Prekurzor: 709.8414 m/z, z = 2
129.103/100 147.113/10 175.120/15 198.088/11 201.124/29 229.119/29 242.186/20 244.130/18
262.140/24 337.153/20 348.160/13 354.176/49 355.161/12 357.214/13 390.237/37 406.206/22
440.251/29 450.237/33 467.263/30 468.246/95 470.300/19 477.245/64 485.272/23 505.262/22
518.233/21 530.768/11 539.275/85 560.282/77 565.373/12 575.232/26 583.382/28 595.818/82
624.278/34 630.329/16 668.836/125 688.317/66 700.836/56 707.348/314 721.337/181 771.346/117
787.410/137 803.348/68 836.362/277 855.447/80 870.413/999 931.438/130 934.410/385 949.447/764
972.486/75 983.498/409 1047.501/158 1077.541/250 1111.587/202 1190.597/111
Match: QDKIYFM(ox)AGSSR
Probability correct: 99%
Not ruled out: none in contention
Mods: oxidation on M7
Precursor error: +1.6 ppm
Intensity explained: 51%
Bonds covered: 7 of 11
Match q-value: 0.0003
Measured neutral mass: 1417.668 Da
Interpreted peaks: 175.120 y1 | 354.176 b3-H2O | 355.161 b3-NH3 | 406.206 y4 | 467.263 b4-H2O | 468.246 b4-NH3 | 477.245 y5 | 485.272 b4 | 560.282 y6-CH4SO | 624.278 y6 | 630.329 b5-H2O | 700.836 precursor-H2O^2 | 707.348 y7-CH4SO | 771.346 y7 | 870.413 y8-CH4SO | 934.410 y8 | 983.498 y9-CH4SO | 1047.501 y9 | 1111.587 y10-CH4SO

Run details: The protein sample was treated with trypsin for digestion.